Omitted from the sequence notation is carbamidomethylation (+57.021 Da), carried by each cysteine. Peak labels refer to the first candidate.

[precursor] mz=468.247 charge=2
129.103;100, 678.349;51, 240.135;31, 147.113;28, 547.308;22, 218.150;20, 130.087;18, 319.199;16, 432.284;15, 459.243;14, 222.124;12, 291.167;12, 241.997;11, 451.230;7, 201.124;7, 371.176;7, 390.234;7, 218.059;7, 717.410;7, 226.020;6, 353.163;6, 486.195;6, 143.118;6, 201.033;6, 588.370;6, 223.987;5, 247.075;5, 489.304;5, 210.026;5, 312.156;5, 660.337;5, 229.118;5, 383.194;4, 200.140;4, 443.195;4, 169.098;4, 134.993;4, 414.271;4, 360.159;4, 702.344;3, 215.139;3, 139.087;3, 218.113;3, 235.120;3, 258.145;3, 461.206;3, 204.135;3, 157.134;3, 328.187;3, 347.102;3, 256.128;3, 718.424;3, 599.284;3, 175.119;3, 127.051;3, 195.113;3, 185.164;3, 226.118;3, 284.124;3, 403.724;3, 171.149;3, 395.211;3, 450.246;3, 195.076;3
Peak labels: {"y1 +K": 147.113, "y2 +A": 218.150, "y3 +T": 319.199, "y4 +L": 432.284, "y5 +D": 547.308, "y6 +M": 678.349, "y7^2 +K": 403.724, "b2 +EK": 258.145, "y1-18": 129.103, "y1-17": 130.087, "y2-18": 200.140, "y2-17": 201.124, "y4-18": 414.271, "y6-18": 660.337, "y7-17^2": 395.211, "b2-18": 240.135, "b3-18": 371.176, "b4-18": 486.195, "b5-18": 599.284, "precursor-18^2": 459.243, "int. LT": 215.139, "int. DL": 229.118, "int. MD": 247.075, "int. MDL": 360.159, "int. MDLT": 461.206}
Proposed peptide: EKMDLTAK
Confidence: near certain, 99%
PTMs: none
Calculated mass: 934.4794 Da
Matched intensity: 67%
Bond coverage: 7 of 7
Protein's organism: Homo sapiens

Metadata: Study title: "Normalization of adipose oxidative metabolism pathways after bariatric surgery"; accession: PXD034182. The biological material was derived from Homo sapiens. Recorded for this sample: material: subcutaneous abdominal adipose tissue; clinical group: morbid obesity; time: baseline (at surgery). Protein digestion was performed with trypsin. The instrument was Q Exactive HF, and the fragmentation method was HCD.